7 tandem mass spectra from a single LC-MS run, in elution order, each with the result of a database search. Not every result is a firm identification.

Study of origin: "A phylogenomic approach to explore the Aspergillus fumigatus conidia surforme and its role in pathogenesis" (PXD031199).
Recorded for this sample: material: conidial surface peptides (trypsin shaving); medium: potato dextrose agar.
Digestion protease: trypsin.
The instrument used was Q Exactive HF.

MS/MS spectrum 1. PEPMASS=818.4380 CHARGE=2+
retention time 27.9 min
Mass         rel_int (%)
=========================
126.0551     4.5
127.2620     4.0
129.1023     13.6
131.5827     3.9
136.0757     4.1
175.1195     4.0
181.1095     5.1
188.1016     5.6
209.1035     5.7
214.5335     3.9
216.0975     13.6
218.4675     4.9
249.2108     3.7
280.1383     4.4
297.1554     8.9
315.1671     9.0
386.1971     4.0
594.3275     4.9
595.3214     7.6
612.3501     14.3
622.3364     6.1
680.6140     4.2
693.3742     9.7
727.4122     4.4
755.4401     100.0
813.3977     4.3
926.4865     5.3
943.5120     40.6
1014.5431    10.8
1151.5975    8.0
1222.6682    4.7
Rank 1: NTVVAHAPPHPPVRGS
Conf.: highly likely
Protein: GPI anchored protein, putative (AFUA_4G09600, Q4WPK6); Order not fixed by the main ion series: N1-T2, P8-H10, P11-S16
Peak identities:
181.1095 → int AH-CO
188.1016 → a2
209.1035 → int AH
216.0975 → b2
297.1554 → b3-H2O
315.1671 → b3
594.3275 → y6-H2O
595.3214 → y6-NH3
612.3501 → y6
622.3364 → b6
693.3742 → b7
926.4865 → y9-NH3
943.5120 → y9
1014.5431 → y10
1151.5975 → y11
1222.6682 → y12

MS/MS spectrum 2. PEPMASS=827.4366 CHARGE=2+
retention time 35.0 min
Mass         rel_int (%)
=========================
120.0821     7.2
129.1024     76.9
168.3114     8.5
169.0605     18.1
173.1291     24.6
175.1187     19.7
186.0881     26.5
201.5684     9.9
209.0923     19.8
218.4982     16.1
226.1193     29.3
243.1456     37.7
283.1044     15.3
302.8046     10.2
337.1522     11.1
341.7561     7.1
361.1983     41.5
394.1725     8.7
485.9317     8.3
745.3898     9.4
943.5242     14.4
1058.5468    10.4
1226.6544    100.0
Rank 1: GQNKPADVVNAVNTAR
Conf.: highly likely
Protein: Cell wall glucanase (Scw4), putative (AFUA_6G12380, Q4WLT6); Order not fixed by the main ion series: G1-Q2, N3-K4, P5-A6, N10-A15
Peak identities:
169.0605 → b2-NH3
175.1187 → y1
186.0881 → b2
243.1456 → int NK
283.1044 → b3-NH3
745.3898 → y7
943.5242 → y9
1058.5468 → y10
1226.6544 → y12

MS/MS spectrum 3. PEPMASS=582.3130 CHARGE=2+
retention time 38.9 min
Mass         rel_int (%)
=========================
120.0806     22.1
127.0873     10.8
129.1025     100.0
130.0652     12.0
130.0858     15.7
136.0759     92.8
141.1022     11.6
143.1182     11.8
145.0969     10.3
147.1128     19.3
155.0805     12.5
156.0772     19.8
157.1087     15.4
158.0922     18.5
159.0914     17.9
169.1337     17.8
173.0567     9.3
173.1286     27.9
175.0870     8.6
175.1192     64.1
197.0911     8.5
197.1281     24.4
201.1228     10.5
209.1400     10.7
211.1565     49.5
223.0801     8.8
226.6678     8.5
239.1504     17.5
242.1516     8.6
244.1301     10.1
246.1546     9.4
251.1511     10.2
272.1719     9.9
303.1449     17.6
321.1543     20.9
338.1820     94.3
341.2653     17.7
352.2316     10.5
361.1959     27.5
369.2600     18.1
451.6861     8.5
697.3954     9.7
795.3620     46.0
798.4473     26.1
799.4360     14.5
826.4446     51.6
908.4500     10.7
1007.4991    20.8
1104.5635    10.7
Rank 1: RVIPSSGEYR
Conf.: almost certain
Protein: Uncharacterized protein (AFUA_1G10260, Q4WT78); Order not fixed by the main ion series: P4-G7
Peak identities:
136.0759 → Y immonium
157.1087 → y1-H2O
158.0922 → y1-NH3
175.1192 → y1
239.1504 → b2-NH3
321.1543 → y2-NH3
338.1820 → y2
341.2653 → a3
352.2316 → b3-NH3
369.2600 → b3
697.3954 → b7
795.3620 → y7
798.4473 → a8
826.4446 → b8
908.4500 → y8
1007.4991 → y9

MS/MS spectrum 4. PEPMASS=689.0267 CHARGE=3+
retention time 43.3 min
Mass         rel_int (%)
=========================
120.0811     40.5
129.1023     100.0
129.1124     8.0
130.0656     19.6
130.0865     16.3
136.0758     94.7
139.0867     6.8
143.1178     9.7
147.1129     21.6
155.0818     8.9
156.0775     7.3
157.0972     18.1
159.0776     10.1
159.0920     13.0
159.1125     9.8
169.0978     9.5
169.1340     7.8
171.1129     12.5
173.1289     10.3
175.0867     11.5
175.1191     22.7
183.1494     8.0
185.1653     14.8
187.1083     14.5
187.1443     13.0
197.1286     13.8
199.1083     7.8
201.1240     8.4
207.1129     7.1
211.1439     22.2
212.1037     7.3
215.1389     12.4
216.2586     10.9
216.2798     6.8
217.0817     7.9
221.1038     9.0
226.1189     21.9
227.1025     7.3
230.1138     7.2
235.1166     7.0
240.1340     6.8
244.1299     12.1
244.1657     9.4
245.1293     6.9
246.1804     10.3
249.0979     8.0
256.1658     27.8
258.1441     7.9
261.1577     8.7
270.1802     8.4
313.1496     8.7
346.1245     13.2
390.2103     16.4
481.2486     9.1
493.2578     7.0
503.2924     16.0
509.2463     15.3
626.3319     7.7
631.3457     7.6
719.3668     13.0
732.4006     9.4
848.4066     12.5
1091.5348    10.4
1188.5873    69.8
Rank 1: VGVLGSVQHPGSVEGASTLRD
Conf.: highly likely
Order not fixed by the main ion series: V1-G2, L4-H9, G11-V13, G15-D21
Peak identities:
129.1023 → a2
129.1124 → R immonium
139.0867 → b2-H2O
157.0972 → b2
240.1340 → int LGS-H2O
244.1299 → y4-NH3 2+
256.1658 → b3
258.1441 → int LGS
270.1802 → int GVL
509.2463 → y10-NH3 2+
719.3668 → y7
848.4066 → y8
1091.5348 → y11
1188.5873 → y12

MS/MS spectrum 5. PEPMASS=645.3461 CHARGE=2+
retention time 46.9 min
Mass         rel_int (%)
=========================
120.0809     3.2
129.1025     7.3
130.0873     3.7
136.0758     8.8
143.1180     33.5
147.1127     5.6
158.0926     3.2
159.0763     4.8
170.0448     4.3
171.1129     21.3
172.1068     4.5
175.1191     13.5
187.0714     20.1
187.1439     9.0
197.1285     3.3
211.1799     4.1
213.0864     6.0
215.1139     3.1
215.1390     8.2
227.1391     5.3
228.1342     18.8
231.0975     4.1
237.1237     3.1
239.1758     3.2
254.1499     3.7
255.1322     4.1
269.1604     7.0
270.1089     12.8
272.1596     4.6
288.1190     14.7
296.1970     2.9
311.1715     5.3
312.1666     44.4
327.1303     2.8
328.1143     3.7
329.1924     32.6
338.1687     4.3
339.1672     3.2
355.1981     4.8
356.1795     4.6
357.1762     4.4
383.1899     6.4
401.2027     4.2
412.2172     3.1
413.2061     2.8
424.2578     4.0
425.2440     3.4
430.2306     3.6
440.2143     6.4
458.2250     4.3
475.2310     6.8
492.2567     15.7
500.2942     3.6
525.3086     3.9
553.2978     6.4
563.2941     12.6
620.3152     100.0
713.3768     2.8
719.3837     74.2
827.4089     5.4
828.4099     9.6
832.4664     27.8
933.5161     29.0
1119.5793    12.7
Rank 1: [Formyl]-GTGTILYNPAVR
Conf.: less likely
Competing matches: GT[Formyl]GTILYNPAVR, less likely; [Formyl]-GTGITLYNPAVR, less likely
Peak identities (best match):
136.0758 → Y immonium
158.0926 → y1-NH3
159.0763 → a2
175.1191 → y1
187.0714 → b2
254.1499 → int GTI-H2O
272.1596 → int GTI
327.1303 → b4-H2O
430.2306 → a5
440.2143 → b5-H2O
458.2250 → b5
553.2978 → b6-H2O
719.3837 → y6
832.4664 → y7

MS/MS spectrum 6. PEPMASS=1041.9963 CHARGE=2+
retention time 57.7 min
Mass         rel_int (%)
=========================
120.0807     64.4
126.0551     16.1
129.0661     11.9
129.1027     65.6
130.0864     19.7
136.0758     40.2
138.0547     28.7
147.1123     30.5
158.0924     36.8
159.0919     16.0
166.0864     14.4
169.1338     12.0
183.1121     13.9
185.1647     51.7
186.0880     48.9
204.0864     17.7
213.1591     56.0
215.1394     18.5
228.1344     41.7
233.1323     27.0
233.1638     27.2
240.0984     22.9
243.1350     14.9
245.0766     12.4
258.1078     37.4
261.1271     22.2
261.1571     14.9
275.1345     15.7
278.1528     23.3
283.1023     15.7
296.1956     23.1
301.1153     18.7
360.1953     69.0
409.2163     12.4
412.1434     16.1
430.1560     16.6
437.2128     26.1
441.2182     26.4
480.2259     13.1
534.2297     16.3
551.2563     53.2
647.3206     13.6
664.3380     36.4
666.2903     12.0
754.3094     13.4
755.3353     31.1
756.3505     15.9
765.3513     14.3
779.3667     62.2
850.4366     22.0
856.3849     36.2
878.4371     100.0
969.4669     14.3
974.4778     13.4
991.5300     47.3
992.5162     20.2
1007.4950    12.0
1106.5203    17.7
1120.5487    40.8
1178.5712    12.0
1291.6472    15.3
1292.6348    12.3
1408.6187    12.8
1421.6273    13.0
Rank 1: LVM[Oxidation]LSDWDHLTGQEYMK at M+1
Conf.: highly likely
Protein: Laccase abr2 (abr2, E9RBR0); Order not fixed by the main ion series: L1-V2, L4-D8, G12-E14
Peak identities:
129.1027 → y1-H2O
130.0864 → y1-NH3
136.0758 → Y immonium
147.1123 → y1
159.0919 → W immonium
185.1647 → a2
213.1591 → b2
261.1271 → y2-NH3
278.1528 → y2
296.1956 → b3-CH4SO
360.1953 → b3
409.2163 → int HLTG
441.2182 → y3
755.3353 → y6
856.3849 → y7
969.4669 → y8
1106.5203 → y9

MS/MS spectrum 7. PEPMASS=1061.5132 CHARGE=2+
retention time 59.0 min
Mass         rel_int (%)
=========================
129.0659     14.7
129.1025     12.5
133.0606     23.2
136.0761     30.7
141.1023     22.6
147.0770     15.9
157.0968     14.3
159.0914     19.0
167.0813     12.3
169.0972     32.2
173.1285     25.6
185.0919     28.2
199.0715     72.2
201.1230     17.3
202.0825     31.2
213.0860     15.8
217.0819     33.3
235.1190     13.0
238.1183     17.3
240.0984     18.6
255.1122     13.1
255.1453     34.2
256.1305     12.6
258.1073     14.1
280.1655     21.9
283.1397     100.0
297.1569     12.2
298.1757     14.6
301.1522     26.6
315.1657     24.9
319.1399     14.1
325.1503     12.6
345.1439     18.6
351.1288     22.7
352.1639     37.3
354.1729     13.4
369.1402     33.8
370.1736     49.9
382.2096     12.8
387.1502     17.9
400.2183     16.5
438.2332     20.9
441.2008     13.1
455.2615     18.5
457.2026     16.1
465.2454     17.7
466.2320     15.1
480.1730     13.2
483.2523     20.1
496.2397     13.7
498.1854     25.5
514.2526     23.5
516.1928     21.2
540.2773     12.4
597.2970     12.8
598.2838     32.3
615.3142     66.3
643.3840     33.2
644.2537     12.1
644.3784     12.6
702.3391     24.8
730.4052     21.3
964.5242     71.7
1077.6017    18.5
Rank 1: GGSVVASWIQGNTYSPANSLN
Conf.: more likely than not
Peak identities:
133.0606 → y1
136.0761 → Y immonium
159.0914 → W immonium
202.0825 → b3
238.1183 → int SPA-H2O
256.1305 → int SPA
283.1397 → b4-H2O
301.1522 → b4
315.1657 → y3-H2O
370.1736 → int SPAN
382.2096 → b5-H2O
400.2183 → b5
540.2773 → b7-H2O
597.2970 → y6-H2O
598.2838 → y6-NH3
615.3142 → y6
702.3391 → y7